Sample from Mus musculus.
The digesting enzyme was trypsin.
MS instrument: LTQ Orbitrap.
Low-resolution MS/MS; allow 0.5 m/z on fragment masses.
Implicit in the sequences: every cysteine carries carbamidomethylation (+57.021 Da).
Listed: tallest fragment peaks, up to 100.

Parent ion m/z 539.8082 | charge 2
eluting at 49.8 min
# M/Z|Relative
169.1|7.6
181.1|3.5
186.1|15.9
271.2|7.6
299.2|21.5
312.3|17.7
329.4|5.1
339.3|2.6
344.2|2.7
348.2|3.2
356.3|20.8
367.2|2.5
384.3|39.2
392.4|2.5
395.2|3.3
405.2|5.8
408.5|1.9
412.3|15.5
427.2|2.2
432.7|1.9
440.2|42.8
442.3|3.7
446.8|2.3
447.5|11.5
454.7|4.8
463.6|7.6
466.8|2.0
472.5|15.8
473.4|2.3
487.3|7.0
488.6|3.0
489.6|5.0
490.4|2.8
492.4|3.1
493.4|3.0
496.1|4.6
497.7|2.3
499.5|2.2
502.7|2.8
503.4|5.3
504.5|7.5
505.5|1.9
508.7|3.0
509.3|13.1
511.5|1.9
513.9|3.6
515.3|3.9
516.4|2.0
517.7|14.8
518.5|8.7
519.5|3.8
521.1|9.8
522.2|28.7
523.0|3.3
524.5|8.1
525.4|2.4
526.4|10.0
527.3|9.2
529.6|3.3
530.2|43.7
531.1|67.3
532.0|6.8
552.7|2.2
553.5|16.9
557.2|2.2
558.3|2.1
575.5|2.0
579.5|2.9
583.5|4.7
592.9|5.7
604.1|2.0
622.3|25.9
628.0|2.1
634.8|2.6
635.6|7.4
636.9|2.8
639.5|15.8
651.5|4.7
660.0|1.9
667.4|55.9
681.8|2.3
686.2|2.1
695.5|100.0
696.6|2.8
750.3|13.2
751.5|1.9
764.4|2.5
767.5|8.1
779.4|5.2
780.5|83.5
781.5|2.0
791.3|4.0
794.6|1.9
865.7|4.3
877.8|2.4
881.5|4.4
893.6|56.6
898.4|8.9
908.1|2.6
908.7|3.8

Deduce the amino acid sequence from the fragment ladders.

For precursor m/z 539.8082 and charge 2+: neutral mass 1077.602 Da.

y ions, from the C-terminus, starting at water plus a proton (19.018):
y 181.1: +162.1 = a gap that this step does not resolve
y 312.3: +131.2 = M
y 440.2: +127.9 = K/Q
y 553.5: +113.3 = L/I
y 667.4: +113.9 = N
y 780.5: +113.1 = L/I
y 893.6: +113.1 = L/I
Taking the last y ion from MH+ leaves 185.0 = a gap that fits A + N, or G + K/Q (order open)

b ions: N-terminus first, starting mass one proton (1.007):
b2 186.1: +185.1 = a gap that fits A + N, or G + K/Q (order open)
b3 299.2: +113.1 = L/I
b4 412.3: +113.1 = L/I
b5 526.4: +114.1 = N
b6 639.5: +113.1 = L/I
b7 767.5: +128.0 = K/Q
b8 898.4: +130.9 = M
What is left from the last b ion to MH+ less water: 162.2 = a gap that this step does not resolve

From these steps alone: (185.1 Da)LLNL(K/Q)M(162.1 Da). Mass does not tell L from I, so L stands for either.

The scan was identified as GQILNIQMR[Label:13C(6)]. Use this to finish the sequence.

- GQ: calculated 185.080, observed 185.1
- R[Label:13C(6)]: calculated 162.121, observed 162.1
Its calculated mass is 1077.606 Da, and the precursor gives 1077.602.

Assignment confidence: very high
Peak annotations: 780.5 y6, 531.1 p-H2O++, 893.6 y7, 667.4 y5, 440.2 y3, 299.2 b3, 312.3 y2, 553.5 y4, 186.1 b2, 639.5 b6, 412.3 b4, 509.3 b5-NH3, 447.5 y7++, 526.4 b5, 898.4 b8, 767.5 b7, 271.2 a3, 169.1 b2-NH3, 881.5 b8-NH3, 181.1 y1, 781.5 y6 iso1